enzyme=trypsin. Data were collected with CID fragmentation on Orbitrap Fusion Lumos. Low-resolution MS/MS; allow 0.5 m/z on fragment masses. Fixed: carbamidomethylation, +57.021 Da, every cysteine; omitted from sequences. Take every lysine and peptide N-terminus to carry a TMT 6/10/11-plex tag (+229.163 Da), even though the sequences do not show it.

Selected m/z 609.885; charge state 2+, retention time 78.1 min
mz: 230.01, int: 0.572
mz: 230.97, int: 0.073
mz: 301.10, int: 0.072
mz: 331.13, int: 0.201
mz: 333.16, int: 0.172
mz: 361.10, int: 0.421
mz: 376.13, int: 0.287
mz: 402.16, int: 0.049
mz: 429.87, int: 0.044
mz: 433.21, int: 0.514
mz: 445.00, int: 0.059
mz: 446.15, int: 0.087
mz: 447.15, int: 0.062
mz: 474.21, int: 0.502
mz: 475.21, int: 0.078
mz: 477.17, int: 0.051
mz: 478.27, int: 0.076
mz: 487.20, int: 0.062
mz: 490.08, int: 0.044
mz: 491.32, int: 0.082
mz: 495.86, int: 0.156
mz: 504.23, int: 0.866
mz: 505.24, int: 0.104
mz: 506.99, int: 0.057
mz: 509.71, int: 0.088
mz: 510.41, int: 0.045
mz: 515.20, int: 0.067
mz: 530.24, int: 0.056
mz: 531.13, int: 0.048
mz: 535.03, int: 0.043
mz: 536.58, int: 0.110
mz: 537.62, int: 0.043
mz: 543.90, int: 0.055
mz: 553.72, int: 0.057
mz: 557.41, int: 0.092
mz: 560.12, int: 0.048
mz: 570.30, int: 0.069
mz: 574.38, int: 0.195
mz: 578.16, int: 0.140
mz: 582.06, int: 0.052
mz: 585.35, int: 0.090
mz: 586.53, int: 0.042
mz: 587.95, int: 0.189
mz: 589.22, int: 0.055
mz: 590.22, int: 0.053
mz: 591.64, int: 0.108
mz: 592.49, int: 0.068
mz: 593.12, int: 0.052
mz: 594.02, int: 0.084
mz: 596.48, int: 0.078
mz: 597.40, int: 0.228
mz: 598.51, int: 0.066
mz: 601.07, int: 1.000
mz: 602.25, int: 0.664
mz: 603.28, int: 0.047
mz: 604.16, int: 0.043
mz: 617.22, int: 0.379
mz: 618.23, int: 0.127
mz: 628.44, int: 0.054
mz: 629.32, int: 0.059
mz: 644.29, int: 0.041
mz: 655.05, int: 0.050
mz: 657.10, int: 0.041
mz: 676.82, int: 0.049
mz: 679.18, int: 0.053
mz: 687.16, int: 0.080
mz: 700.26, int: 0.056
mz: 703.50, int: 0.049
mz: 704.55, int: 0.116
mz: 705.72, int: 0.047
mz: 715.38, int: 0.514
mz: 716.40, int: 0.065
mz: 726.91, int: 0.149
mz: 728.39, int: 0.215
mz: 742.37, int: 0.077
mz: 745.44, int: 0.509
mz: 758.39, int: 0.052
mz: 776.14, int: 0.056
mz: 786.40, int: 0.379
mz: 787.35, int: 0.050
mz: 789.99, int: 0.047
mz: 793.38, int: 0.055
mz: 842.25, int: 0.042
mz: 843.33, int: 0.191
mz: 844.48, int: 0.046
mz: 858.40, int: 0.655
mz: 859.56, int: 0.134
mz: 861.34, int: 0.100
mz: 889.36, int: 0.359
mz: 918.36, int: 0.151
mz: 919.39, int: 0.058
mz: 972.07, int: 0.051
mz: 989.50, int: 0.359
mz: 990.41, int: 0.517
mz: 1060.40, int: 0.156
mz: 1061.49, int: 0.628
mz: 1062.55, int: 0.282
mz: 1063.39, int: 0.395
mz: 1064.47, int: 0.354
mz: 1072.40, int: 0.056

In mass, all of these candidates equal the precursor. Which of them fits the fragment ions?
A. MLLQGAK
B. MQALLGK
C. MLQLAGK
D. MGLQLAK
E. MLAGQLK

Choice C, MLQLAGK. Matched b and y fragment ions: 10 for A, 8 for B, 13 for C, 8 for D and 9 for E.

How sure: 99%
Peak annotations: 376.13 is y1+, 433.21 is y2+, 504.23 is y3+, 617.22 is y4+, 745.44 is y5+, 858.40 is y6+, 361.10 is b1+, 474.21 is b2+, 715.38 is b4+, 786.40 is b5+, 843.33 is b6+, 487.20 is y3-NH3+, 728.39 is y5-NH3+, 585.35 is b3-NH3+, 333.16 is a1+, 446.15 is a2+, 574.38 is a3+, 758.39 is a5+, 601.07 is precursor-H2O++, 475.21 is b2+ 13C, 505.24 is y3+ 13C, 586.53 is b3-NH3+ 13C, 618.23 is y4+ 13C, 716.40 is b4+ 13C, 787.35 is b5+ 13C, 844.48 is b6+ 13C, 859.56 is y6+ 13C